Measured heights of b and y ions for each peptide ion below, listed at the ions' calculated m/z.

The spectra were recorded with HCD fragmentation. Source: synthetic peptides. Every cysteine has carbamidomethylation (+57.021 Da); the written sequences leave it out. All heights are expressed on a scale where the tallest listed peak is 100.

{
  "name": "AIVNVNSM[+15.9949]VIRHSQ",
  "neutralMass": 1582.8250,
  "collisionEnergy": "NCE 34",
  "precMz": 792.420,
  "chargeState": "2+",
  "ms2": {"147.076": [12, "y1+"],"185.128": [100, "b2+"],"234.108": [10, "y2+"],"284.197": [28, "b3+"],"371.167": [17, "y3+"],"398.240": [30, "b4+"],"487.248": [2, "y8++"],"497.308": [13, "b5+"],"527.268": [44, "y4+"],"544.269": [7, "y9++"],"593.803": [7, "y10++"],"640.353": [24, "y5+"],"650.825": [14, "y11++"],"700.359": [12, "y12++"],"719.385": [3, "b13++"],"739.421": [20, "y6+"],"886.456": [7, "y7+"],"973.488": [19, "y8+"],"1087.531": [47, "y9+"],"1186.600": [14, "y10+"],"1213.672": [5, "b11+"],"1300.643": [21, "y11+"],"1399.711": [8, "y12+"]}
}

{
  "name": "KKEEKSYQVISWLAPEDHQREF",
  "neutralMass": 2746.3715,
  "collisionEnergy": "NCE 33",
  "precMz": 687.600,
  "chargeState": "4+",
  "ms2": {"129.102": [67, "b2++"],"166.086": [34, "y1+"],"226.119": [6, "y3++"],"257.197": [5, "b2+"],"258.145": [3, "b4++"],"358.677": [12, "y5++"],"386.240": [2, "b3+"],"416.191": [7, "y6++"],"447.240": [3, "b7++"],"451.230": [8, "y3+"],"511.269": [15, "b8++"],"515.282": [6, "b4+"],"529.239": [100, "y8++"],"560.803": [30, "b9++"],"564.757": [37, "y9++"],"579.289": [15, "y4+"],"617.346": [11, "b10++"],"621.299": [12, "y10++"],"643.377": [3, "b5+"],"660.862": [14, "b11++"],"714.339": [9, "y11++"],"716.347": [44, "y5+"],"730.409": [2, "b6+"],"753.901": [13, "b12++"],"757.855": [15, "y12++"],"810.443": [8, "b13++"],"814.397": [7, "y13++"],"831.374": [28, "y6+"],"845.962": [4, "b14++"],"893.473": [3, "b7+"],"960.417": [7, "y7+"],"1021.531": [5, "b8+"],"1057.470": [59, "y8+"],"1120.600": [3, "b9+"],"1128.507": [19, "y9+"],"1233.684": [3, "b10+"],"1241.591": [6, "y10+"]}
}

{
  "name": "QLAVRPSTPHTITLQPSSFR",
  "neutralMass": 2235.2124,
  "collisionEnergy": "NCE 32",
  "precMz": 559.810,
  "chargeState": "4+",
  "ms2": {"175.119": [5, "y1+"],"242.150": [5, "b2+"],"297.156": [20, "y5++"],"322.187": [3, "y2+"],"409.219": [7, "y3+"],"496.251": [15, "y4+"],"505.960": [2, "b14+++"],"544.304": [5, "b10++"],"593.304": [100, "y5+"],"594.828": [8, "b11++"],"643.846": [2, "y11++"],"651.370": [3, "b12++"],"665.697": [1, "y18+++"],"701.894": [7, "b13++"],"703.392": [1, "y19+++"],"721.363": [11, "y6+"],"758.436": [6, "b14++"],"834.447": [5, "y7+"],"853.489": [2, "b8+"],"935.495": [10, "y8+"],"1048.579": [1, "y9+"],"1149.626": [2, "y10+"]}
}

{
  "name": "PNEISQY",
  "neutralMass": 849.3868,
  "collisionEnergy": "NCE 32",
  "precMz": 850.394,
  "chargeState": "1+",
  "ms2": {"212.103": [30, "b2+"],"310.140": [3, "y2+"],"341.146": [100, "b3+"],"397.172": [3, "y3+"],"454.230": [21, "b4+"],"510.256": [2, "y4+"],"541.262": [7, "b5+"],"669.320": [4, "b6+"]}
}

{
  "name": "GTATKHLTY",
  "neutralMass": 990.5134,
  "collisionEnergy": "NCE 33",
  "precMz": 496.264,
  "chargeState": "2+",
  "ms2": {"159.076": [29, "b2+"],"182.081": [100, "y1+"],"230.114": [3, "b3+"],"283.129": [55, "y2+"],"298.661": [6, "b6++"],"331.161": [7, "b4+"],"355.203": [7, "b7++"],"381.711": [8, "y6++"],"405.727": [20, "b8++"],"417.229": [18, "y7++"],"459.256": [4, "b5+"],"467.753": [7, "y8++"],"533.272": [19, "y4+"],"596.315": [15, "b6+"],"661.367": [16, "y5+"],"709.399": [26, "b7+"],"762.414": [20, "y6+"],"833.452": [24, "y7+"]}
}

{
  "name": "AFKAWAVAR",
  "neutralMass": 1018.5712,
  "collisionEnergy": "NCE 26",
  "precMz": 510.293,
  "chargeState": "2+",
  "ms2": {"175.119": [6, "y1+"],"219.113": [8, "b2+"],"246.156": [4, "y2+"],"345.224": [6, "y3+"],"347.208": [8, "b3+"],"401.240": [85, "y7++"],"416.262": [21, "y4+"],"418.245": [28, "b4+"],"474.774": [17, "y8++"],"602.341": [70, "y5+"],"604.324": [6, "b5+"],"673.378": [100, "y6+"],"675.361": [4, "b6+"],"774.430": [2, "b7+"],"801.473": [30, "y7+"]}
}

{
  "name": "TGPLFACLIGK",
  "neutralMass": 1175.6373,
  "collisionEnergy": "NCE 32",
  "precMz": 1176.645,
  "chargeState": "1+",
  "ms2": {"430.302": [14, "y4+"],"516.282": [18, "b5+"],"587.319": [21, "b6+"],"590.333": [52, "y5+"],"661.370": [35, "y6+"],"747.349": [25, "b7+"],"808.439": [31, "y7+"],"860.433": [83, "b8+"],"973.518": [100, "b9+"],"1018.575": [20, "y9+"],"1030.539": [18, "b10+"]}
}

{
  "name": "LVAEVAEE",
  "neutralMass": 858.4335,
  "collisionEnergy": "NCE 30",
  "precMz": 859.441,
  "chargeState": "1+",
  "ms2": {"148.060": [11, "y1+"],"213.160": [43, "b2+"],"277.103": [12, "y2+"],"284.197": [42, "b3+"],"348.140": [13, "y3+"],"413.239": [100, "b4+"],"447.209": [13, "y4+"],"512.308": [25, "b5+"],"583.345": [13, "b6+"]}
}

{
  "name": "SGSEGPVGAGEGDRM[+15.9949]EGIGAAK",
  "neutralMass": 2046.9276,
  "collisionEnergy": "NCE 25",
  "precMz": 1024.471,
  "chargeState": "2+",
  "ms2": {"147.113": [8, "y1+"],"218.150": [23, "y2+"],"289.187": [12, "y3+"],"346.208": [46, "y4+"],"459.293": [8, "y5+"],"516.314": [38, "y6+"],"614.278": [23, "b7+"],"717.836": [12, "y15++"],"742.337": [15, "b9+"],"815.896": [23, "y17++"],"844.407": [100, "y18++"],"851.870": [12, "b18++"],"880.381": [8, "b19++"],"915.900": [31, "b20++"],"928.401": [15, "b11+"],"948.493": [69, "y9+"],"951.418": [38, "b21++"],"952.444": [35, "y20++"],"1100.449": [31, "b13+"],"1120.542": [23, "y11+"],"1256.550": [8, "b14+"],"1306.606": [23, "y13+"],"1377.643": [8, "y14+"],"1434.664": [35, "y15+"],"1532.628": [23, "b16+"],"1589.650": [8, "b17+"],"1702.734": [19, "b18+"]}
}

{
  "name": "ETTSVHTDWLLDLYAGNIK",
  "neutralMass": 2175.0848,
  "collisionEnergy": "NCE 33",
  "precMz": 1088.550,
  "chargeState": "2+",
  "ms2": {"147.113": [42, "y1+"],"231.098": [12, "b2+"],"260.197": [45, "y2+"],"332.145": [6, "b3+"],"374.240": [33, "y3+"],"419.177": [18, "b4+"],"431.261": [96, "y4+"],"502.298": [100, "y5+"],"518.246": [10, "b5+"],"585.775": [10, "b10++"],"642.317": [3, "b11++"],"655.305": [57, "b6+"],"665.362": [69, "y6+"],"699.830": [39, "b12++"],"756.352": [39, "b7+"],"778.446": [74, "y7+"],"829.930": [49, "y14++"],"871.379": [43, "b8+"],"879.465": [6, "y15++"],"893.473": [57, "y8+"],"922.981": [8, "y16++"],"973.505": [9, "y17++"],"1006.557": [53, "y9+"],"1015.497": [7, "b18++"],"1024.028": [11, "y18++"],"1057.458": [34, "b9+"],"1119.641": [37, "y10+"],"1170.543": [37, "b10+"],"1283.627": [17, "b11+"],"1305.720": [34, "y11+"],"1398.654": [42, "b12+"],"1420.747": [35, "y12+"],"1511.738": [17, "b13+"],"1521.795": [38, "y13+"],"1658.854": [25, "y14+"],"1674.801": [6, "b14+"]}
}

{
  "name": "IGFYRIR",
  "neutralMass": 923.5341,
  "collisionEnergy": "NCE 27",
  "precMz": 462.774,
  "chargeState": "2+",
  "ms2": {"171.113": [36, "b2+"],"175.119": [100, "y1+"],"288.203": [21, "y2+"],"304.187": [9, "y4++"],"318.181": [12, "b3+"],"377.722": [35, "y5++"],"406.232": [76, "y6++"],"444.304": [8, "y3+"],"607.367": [12, "y4+"],"637.346": [56, "b5+"],"750.430": [50, "b6+"],"754.436": [11, "y5+"],"811.457": [42, "y6+"]}
}